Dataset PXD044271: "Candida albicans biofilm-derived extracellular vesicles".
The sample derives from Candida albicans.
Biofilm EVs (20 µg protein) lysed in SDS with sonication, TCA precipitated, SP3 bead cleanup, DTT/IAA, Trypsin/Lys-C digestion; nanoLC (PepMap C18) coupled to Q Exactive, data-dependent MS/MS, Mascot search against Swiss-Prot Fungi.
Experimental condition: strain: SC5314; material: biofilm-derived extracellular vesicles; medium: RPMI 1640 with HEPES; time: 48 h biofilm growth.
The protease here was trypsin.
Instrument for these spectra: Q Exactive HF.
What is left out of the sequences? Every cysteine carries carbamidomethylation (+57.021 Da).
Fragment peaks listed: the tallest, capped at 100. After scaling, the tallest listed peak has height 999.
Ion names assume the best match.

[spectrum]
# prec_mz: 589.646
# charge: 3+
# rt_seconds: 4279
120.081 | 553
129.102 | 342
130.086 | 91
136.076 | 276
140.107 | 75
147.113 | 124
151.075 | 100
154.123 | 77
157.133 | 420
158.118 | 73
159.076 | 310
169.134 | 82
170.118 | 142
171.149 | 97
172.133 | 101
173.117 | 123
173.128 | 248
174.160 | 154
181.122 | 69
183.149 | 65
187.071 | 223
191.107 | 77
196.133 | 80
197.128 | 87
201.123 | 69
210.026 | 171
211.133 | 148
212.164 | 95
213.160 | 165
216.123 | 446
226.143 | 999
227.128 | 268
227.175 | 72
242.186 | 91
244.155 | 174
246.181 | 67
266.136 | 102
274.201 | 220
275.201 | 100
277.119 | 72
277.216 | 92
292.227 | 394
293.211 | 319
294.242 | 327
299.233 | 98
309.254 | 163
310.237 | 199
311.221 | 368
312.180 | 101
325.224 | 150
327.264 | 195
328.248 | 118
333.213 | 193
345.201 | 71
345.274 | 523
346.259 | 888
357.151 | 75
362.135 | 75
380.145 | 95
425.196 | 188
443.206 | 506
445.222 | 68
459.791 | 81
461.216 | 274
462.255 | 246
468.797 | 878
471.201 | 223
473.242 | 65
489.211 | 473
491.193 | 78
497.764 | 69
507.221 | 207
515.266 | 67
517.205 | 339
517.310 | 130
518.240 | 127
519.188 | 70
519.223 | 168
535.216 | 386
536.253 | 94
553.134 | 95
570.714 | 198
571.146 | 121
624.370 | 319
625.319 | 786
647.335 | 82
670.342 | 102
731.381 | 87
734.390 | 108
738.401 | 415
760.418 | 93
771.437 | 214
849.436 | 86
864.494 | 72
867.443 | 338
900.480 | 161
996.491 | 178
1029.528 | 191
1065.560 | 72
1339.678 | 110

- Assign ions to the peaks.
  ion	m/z
y1	147.113
y2	246.181
y3	333.213
y4	462.255
y5	625.319
y6	738.401
y7	867.443
y8	996.491
y11	1339.678
y11(2+)	670.342
y12(2+)	734.390
b2	187.071
b6	624.370
b7	771.437
b8	900.480
b9	1029.528
b9(2+)	515.266
y1-H2O	129.102
y1-NH3	130.086
y7-H2O	849.436
a2	159.076
int. KPV	325.224
int. YES-H2O	362.135
int. YES	380.145
int. PVFE	473.242
F immonium	120.081
Y immonium	136.076

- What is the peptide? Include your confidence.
  1) DALKPVFEELYESVK (almost certain, 99%)

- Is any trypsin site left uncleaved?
  None were missed.